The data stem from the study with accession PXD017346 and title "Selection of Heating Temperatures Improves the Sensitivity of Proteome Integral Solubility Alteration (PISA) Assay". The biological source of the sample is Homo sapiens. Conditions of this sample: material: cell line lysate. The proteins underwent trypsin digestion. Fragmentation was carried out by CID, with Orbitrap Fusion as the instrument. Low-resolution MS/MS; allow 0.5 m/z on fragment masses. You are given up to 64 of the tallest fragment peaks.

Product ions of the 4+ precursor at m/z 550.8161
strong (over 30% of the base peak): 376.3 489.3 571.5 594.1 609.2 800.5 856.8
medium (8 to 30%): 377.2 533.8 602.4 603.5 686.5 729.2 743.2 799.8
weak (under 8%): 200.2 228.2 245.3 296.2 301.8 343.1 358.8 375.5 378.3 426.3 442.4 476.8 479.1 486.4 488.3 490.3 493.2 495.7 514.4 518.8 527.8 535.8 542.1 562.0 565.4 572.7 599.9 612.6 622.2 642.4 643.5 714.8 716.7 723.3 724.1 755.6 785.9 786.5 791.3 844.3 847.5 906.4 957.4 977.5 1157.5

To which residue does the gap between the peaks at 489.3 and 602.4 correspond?
Gap: 113.1 | Match: leucine or isoleucine (L/I) | Residue mass: 113.1

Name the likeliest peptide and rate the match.
(+229.16)-LVEALC(+47.98)AEHQINLIK(+229.16) (fairly high)

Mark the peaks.
245.3 is y2++, 301.8 is y3++, 358.8 is y4++, 376.3 is y1, 377.2 is y1 M+1, 442.4 is b2, 489.3 is y2, 490.3 is y2 M+1, 571.5 is b3, 602.4 is y3, 603.5 is y8-H2O++, 642.4 is b4, 643.5 is b4 M+1, 686.5 is b10++, 723.3 is y10++, 743.2 is b11++, 755.6 is b5, 799.8 is b12++, 856.8 is b13++, 977.5 is b7